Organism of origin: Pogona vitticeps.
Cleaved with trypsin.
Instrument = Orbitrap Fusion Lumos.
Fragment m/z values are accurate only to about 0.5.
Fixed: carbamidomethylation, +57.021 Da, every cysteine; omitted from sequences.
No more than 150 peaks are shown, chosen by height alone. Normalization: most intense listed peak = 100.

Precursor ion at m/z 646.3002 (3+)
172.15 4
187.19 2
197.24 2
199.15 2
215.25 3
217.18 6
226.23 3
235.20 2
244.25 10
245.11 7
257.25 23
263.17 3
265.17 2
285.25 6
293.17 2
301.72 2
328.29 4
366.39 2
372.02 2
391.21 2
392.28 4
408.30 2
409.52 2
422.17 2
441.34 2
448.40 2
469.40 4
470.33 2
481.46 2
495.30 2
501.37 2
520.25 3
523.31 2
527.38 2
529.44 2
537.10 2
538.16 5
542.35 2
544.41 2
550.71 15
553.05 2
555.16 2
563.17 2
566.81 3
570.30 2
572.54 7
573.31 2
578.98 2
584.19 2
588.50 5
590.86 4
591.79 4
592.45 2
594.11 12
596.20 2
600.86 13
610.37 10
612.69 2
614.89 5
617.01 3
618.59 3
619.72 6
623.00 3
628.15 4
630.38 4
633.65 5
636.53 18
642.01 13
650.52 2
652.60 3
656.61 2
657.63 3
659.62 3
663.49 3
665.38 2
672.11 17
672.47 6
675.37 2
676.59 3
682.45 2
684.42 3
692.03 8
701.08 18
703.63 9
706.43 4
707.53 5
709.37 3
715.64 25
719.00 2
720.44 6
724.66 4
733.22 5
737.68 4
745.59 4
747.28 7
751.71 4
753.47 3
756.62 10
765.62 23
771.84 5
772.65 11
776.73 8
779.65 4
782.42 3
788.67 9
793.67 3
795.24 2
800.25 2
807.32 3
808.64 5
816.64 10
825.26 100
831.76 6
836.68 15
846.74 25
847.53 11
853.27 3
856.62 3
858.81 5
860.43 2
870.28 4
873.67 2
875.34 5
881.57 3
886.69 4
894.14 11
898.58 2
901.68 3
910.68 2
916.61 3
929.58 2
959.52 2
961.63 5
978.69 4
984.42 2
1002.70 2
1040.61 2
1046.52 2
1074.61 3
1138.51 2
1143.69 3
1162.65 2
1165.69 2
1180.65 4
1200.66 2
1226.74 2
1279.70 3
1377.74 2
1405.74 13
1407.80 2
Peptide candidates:
#1 DEYEEAGPSIVHRKCF (confidence 0.99)
Elemental formula: C84H125N23O28S | Calculated mass: 1935.8785 Da | Precursor mass error: +0.1 ppm | Backbone bonds with an ion: 8 of 15 | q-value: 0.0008 | From protein: Actin, aortic smooth muscle-like (LOC110073536, A0A6J0SU20) | Taxon: Pogona vitticeps
Fragment ions:
y14++ or y6: 846.74
y13++: 765.62
y11++: 636.53
y12++: 701.08
y10++: 600.86
y13-H2O++: 756.62
y4: 610.37
y12-H2O++: 692.03
y5: 747.28
y9: 1143.69
y7: 959.52
y10: 1200.66
b4: 537.10